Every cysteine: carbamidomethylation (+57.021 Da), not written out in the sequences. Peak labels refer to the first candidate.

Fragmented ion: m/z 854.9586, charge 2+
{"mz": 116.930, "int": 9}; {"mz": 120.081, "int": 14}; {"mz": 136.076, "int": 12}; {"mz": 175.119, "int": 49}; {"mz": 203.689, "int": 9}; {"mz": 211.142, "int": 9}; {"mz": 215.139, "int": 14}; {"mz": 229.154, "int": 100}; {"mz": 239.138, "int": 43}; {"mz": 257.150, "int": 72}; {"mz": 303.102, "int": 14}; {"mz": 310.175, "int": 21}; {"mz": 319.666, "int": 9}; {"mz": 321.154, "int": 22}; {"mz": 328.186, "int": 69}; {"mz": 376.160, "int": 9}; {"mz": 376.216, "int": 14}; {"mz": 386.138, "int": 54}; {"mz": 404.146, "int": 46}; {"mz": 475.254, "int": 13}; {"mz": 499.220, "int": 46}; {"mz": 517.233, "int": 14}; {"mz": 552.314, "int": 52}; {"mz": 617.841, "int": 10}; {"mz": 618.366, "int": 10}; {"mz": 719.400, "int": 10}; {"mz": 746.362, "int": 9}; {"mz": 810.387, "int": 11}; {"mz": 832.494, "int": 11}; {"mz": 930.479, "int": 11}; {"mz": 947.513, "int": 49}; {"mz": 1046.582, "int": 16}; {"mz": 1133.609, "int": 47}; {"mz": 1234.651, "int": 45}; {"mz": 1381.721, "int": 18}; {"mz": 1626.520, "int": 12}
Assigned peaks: 120.08 (Imm-F), 215.14 (int LT), 229.15 (a(2)), 239.14 (b(2)-H2O), 257.15 (b(2)), 310.18 (b(3)-H2O), 328.19 (b(3)), 376.22 (y(4)), 475.25 (b(4)), 617.84 (y(12)^2), 618.37 (y(6)), 719.40 (y(7)), 832.49 (y(8)), 930.48 (y(9)-NH3), 947.51 (y(9)), 1046.58 (y(10)), 1133.61 (y(11)), 1234.65 (y(12)), 1381.72 (y(13))
Proposed peptides:
1. (+42.01)-TLAFTSVDLTNKATGK: 85%
2. something unlisted: 15%
Chemical formula: C75H125N19O26
Theoretical neutral mass: 1707.9043 Da
Explained intensity: 60%
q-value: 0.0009
Protein: Acyl-coenzyme A thioesterase 13 (ACOT13, Q9NPJ3)
Position in protein: 112-127
Measured neutral mass: 1707.903 Da
Residues whose order the peaks leave open: T1-L2, N11-K12, A13-K16

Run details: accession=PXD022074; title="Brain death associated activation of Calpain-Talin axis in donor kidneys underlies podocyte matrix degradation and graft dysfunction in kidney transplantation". The sample analysed here came from Homo sapiens. Conditions of this sample: run type: fraction series; material: kidney cortex biopsy, pooled; fraction: gel slice 22. Proteolysis: trypsin. Which instrument? Q Exactive HF.